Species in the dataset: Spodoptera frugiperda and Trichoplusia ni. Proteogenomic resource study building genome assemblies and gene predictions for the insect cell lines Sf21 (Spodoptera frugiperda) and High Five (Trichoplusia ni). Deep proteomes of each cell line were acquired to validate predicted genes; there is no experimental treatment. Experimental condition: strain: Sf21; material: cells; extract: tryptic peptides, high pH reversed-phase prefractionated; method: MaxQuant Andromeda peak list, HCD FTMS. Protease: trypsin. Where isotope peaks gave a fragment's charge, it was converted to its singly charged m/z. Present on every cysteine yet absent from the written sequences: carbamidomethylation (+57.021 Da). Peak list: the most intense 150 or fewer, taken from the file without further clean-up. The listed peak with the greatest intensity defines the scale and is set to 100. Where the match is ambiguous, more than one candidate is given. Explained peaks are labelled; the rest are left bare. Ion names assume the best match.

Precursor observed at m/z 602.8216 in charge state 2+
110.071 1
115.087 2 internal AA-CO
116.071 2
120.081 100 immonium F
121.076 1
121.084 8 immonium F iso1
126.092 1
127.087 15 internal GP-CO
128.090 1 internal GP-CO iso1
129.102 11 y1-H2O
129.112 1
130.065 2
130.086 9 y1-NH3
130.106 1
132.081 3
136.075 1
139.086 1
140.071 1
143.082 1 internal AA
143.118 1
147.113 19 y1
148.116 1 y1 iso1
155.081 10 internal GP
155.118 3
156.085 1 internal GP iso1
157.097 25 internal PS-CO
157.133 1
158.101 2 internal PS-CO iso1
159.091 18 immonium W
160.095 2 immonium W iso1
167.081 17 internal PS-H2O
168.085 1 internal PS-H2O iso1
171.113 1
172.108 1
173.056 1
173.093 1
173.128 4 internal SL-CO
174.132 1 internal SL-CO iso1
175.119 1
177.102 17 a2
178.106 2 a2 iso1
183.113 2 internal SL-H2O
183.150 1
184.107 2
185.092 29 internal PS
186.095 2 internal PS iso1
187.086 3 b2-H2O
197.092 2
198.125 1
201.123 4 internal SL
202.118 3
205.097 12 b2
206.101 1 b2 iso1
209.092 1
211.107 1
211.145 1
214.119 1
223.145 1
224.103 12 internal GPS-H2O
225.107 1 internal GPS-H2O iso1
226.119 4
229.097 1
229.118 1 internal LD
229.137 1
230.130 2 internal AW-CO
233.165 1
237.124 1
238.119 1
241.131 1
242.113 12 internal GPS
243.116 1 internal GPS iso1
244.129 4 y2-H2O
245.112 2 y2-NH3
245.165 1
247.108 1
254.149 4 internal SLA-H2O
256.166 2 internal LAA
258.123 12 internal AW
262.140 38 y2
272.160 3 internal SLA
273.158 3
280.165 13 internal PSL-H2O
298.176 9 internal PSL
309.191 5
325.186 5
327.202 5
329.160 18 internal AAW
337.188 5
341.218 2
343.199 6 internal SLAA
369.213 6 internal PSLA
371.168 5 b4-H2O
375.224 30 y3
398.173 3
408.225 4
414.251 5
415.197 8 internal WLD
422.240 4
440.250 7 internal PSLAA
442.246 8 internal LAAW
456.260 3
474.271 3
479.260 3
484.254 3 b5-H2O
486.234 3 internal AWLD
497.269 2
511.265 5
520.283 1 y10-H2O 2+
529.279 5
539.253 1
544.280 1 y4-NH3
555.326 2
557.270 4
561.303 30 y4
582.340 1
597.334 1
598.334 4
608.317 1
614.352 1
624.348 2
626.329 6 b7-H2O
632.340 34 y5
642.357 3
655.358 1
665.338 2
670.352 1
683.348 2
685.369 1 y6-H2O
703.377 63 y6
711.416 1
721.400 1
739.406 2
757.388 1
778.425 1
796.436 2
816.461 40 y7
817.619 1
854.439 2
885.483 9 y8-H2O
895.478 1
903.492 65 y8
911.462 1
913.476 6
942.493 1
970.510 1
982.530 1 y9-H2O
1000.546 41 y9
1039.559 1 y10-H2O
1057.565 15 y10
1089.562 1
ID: FGPSLAAWLDK
Est. probability: 99%
Mods: none
Intensity explained: 85%
Bonds covered: 10 of 10
Neutral mass: 1203.629 Da
Order not fixed by the main ion series: none